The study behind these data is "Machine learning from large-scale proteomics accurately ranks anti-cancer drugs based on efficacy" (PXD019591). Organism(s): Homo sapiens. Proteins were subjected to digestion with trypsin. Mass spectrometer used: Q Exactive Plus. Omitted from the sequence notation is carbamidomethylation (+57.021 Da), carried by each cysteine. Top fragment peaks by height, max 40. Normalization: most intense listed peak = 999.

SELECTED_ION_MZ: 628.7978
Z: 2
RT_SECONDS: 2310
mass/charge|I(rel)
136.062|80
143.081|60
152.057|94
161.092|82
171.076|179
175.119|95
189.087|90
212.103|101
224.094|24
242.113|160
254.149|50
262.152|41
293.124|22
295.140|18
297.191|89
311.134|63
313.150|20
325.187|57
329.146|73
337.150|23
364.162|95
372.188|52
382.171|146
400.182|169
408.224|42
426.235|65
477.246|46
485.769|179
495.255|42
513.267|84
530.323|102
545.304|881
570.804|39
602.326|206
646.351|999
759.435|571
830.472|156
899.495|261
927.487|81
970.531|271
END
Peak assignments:
| m/z | ion |
|---|---|
| 175.119 | y1 |
| 262.152 | y2 |
| 545.304 | y5 |
| 646.351 | y6 |
| 759.435 | y7 |
| 830.472 | y8 |
| 189.087 | b2 |
| 899.495 | y9-H3PO4 |
| 970.531 | y10-H3PO4 |
| 485.769 | y10-H3PO4^2 |
| 171.076 | b2-H2O |
| 242.113 | b3-H2O |
| 329.146 | b4-H3PO4 |
| 400.182 | b5-H3PO4 |
| 513.267 | b6-H3PO4 |
| 161.092 | a2 |
Candidate: STAS[+79.9663]AITPSVSR (0.99)
PTMs: phosphorylation on S4
Calculated mass: 1255.5809 Da
Error: +0.1 ppm
From protein: Keratin, type II cytoskeletal 5 (KRT5, P13647)
Protein positions: 18-29
Observed mass: 1255.581 Da
Stretches of unproven order: S1-T2, A3-S4, P8-V10